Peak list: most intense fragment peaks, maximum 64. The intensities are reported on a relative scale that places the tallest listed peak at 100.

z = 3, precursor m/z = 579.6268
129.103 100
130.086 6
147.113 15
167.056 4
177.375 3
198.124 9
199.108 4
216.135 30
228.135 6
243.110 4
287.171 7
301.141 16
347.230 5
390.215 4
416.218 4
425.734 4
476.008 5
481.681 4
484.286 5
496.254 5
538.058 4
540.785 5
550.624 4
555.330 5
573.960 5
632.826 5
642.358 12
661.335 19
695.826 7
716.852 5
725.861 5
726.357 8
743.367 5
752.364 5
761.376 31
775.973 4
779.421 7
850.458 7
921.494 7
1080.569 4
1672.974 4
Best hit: SKAEGGQSAAAHSAHTVK
Certainty: 99%
Formula: C71H117N25O26
Theoretical neutral mass: 1735.8602 Da
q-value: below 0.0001
Taxon: Homo sapiens
Precursor neutral mass: 1735.859 Da
Order not fixed by the main ion series: S1-K2, G6-A9, T16-V17
Labelled peaks: 129.103: y1-H2O | 130.086: y1-NH3 | 147.113: y1 | 198.124: b2-H2O | 199.108: b2-NH3 | 216.135: b2 | 243.110: GGQ internal | 287.171: b3 | 347.230: y3 | 390.215: y7^2 | 416.218: b4 | 425.734: y8^2 | 484.286: y4 | 555.330: y5 | 573.960: p-NH3^3 | 632.826: y13^2 | 642.358: y6 | 661.335: y14^2 | 695.826: b15^2 | 716.852: y15-H2O^2 | 725.861: y15^2 | 752.364: y16-H2O^2 | 761.376: y16^2 | 779.421: y7 | 850.458: y8 | 921.494: y9

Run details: Organisms in this study: Homo sapiens and Mus musculus. Proteins were subjected to digestion with trypsin. Data acquired on Q Exactive.